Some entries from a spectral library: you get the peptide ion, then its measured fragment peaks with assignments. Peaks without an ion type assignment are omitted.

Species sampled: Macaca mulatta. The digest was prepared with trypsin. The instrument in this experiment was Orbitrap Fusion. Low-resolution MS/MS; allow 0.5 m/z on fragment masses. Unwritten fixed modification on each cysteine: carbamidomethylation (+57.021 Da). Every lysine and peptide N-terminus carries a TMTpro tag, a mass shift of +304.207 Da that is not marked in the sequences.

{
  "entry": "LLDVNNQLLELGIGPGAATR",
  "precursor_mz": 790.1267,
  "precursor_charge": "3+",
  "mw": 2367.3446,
  "masses": [531.42, 551.34, 554.37, 572.34, 573.25, 607.84, 629.38, 646.38, 664.90, 729.00, 742.44, 743.40, 745.54, 781.43, 799.44, 814.03, 870.60, 899.08, 912.54, 1011.62, 1041.59, 1101.63, 1154.66, 1214.76, 1327.81, 1456.96],
  "heights": [2.1, 9.1, 2.7, 76.3, 15.2, 28.3, 100.0, 2.7, 16.8, 67.5, 18.4, 5.3, 5.2, 5.3, 31.2, 79.9, 77.5, 53.6, 6.5, 10.4, 6.7, 4.6, 5.2, 11.5, 3.8, 2.7],
  "annotation": ["b2", "b7++", "y6-H2O", "y6", "y6 isotope", "b8++", "y7", "b3", "b9++", "b10++", "y8", "y8 isotope", "b4", "y9-H2O", "y9", "b12++", "b13++", "b14++", "y10", "b17++", "y11", "b7", "y12", "b8", "b9", "b10"]
}
Estimated probability: 0.99

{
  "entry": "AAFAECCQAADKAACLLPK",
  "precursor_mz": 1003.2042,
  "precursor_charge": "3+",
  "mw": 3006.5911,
  "masses": [376.30, 447.35, 451.35, 548.41, 594.44, 661.47, 662.51, 665.47, 755.08, 774.53, 794.48, 848.11, 883.55, 934.66, 935.54, 966.60, 1037.60, 1076.70, 1117.60, 1174.19, 1207.67, 1230.73, 1242.60, 1313.68, 1384.68, 1499.70, 1500.72, 1509.02],
  "heights": [2.9, 3.4, 9.6, 95.0, 6.2, 13.1, 3.2, 6.6, 28.1, 5.4, 6.9, 2.6, 3.7, 11.7, 2.7, 21.9, 18.3, 8.5, 12.9, 42.7, 5.4, 100.0, 2.9, 4.4, 6.5, 23.5, 9.8, 2.9],
  "annotation": ["b1", "b2", "y1", "y2", "b3", "y3", "y3 isotope", "b4", "y8++", "y4", "b5", "y10++", "y11++", "y5", "y5 isotope", "b12++", "b14++", "y7", "b15++", "b16++", "y16++", "b17++", "b8", "b9", "b10", "b11", "b11 isotope", "y8"]
}
Estimated probability: 0.99